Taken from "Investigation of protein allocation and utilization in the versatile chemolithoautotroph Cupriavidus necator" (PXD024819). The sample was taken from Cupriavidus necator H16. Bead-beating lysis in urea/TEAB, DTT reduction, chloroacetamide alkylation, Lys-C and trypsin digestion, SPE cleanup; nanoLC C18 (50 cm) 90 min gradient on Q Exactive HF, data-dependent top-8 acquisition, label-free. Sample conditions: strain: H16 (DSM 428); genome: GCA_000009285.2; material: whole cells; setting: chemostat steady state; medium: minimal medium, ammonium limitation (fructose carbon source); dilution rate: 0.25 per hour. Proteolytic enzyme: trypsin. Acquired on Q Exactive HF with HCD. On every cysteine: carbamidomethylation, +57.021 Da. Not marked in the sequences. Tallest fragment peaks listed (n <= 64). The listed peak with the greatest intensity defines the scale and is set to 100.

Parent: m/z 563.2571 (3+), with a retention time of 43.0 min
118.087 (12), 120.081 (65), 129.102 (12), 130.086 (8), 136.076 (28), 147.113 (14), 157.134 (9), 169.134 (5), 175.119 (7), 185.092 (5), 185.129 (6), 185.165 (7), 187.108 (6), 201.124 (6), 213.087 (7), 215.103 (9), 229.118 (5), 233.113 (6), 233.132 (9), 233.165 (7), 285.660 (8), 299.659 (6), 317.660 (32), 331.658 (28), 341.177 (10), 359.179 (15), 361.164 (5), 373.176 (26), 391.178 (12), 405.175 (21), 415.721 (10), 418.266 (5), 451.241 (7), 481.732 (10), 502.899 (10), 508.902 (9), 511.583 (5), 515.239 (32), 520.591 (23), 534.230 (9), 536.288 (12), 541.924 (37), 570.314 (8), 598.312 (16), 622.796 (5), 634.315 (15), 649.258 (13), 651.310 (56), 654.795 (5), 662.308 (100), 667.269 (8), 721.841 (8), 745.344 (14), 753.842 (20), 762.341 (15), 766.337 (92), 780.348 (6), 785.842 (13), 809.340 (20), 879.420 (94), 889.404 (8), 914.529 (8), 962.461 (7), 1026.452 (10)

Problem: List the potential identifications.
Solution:
#1 M[Oxidation]RGPGFM[Oxidation]LDDRFDV 99%

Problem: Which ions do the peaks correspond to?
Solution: 118.087 y(1), 233.113 y(2), 536.288 y(4), 651.310 y(5), 766.337 y(6), 879.420 y(7), 1026.452 y(8), 361.164 b(3), 515.239 b(5), 662.308 b(6), 331.658 b(6)++, 809.340 b(7), 405.175 b(7)++, 654.795 b(11)++, 785.842 b(13)++, 215.103 y(2)-H2O, 962.461 y(8)-CH4SO, 451.241 b(5)-CH4SO, 598.312 b(6)-CH4SO, 745.344 b(7)-CH4SO, 634.315 a(6), 541.924 precursor-CH4SO+++, 201.124 internal LD-CO, 229.118 internal LD, 534.230 internal DDRF, 120.081 immonium F

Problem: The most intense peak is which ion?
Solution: The ion at m/z 662.308 is b(6), corresponding to the first 6 residues (MRGPGF), charge 1+.

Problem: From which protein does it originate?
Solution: CpaF family protein (cpaF2, Q0K4T6), residues 425 to 438.

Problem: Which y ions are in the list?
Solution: y1, y2, y4, y5, y6, y7 and y8.